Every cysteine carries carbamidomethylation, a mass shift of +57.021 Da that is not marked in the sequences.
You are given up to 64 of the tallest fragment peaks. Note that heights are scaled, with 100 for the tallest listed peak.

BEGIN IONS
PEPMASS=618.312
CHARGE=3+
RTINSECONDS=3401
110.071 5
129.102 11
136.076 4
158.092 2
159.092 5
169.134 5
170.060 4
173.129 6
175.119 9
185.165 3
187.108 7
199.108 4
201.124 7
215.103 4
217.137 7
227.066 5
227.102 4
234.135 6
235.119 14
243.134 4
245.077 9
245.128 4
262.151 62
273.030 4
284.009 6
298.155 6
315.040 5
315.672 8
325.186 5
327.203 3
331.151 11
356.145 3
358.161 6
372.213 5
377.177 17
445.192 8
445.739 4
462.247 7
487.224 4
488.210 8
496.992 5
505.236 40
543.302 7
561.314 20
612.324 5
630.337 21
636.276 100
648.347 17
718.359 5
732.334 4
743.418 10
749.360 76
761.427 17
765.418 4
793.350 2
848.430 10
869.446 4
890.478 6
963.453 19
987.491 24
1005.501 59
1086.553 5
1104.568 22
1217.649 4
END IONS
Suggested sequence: HPNIVSLQ[Deamidated]DVLMQDSR
Confidence in the match: 0.99
Alternative assignments: none close
Elemental formula: C78H129N23O27S
Bonds covered: 13 of 15
Protein: Cyclin-dependent kinase 1 (CDK1, P06493)
Species: Homo sapiens
Precursor neutral mass: 1851.914 Da
Residues the ladder does not order: H1-P2, N3-I4
Peak labels: [(110.071, "imm. H"), (158.092, "y1-NH3"), (173.129, "int(SL-CO)"), (175.119, "y1"), (187.108, "int(VS)"), (201.124, "int(SL)"), (215.103, "int(DV)"), (235.119, "b2"), (243.134, "int(LQ[Deamidated])"), (245.077, "int(Q[Deamidated]D)"), (245.128, "y2-NH3"), (262.151, "y2"), (315.672, "b6-H2O^2"), (325.186, "int(PNI)"), (327.203, "int(NIV)"), (331.151, "b3-H2O"), (358.161, "int(LQ[Deamidated]D)"), (372.213, "b7-H2O^2"), (377.177, "y3"), (445.192, "int(SLQ[Deamidated]D)"), (445.739, "b8^2"), (462.247, "b4"), (487.224, "y4-H2O"), (488.210, "y4-NH3"), (505.236, "y4"), (543.302, "b5-H2O"), (561.314, "b5"), (630.337, "b6-H2O"), (636.276, "y5"), (648.347, "b6"), (732.334, "y6-NH3"), (743.418, "b7-H2O"), (749.360, "y6"), (761.427, "b7"), (848.430, "y7"), (890.478, "b8"), (963.453, "y8"), (987.491, "b9-H2O"), (1005.501, "b9"), (1086.553, "b10-H2O"), (1104.568, "b10"), (1217.649, "b11")]

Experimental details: Source species: Homo sapiens. The proteins were cleaved with trypsin. MS2 fragmentation method: HCD.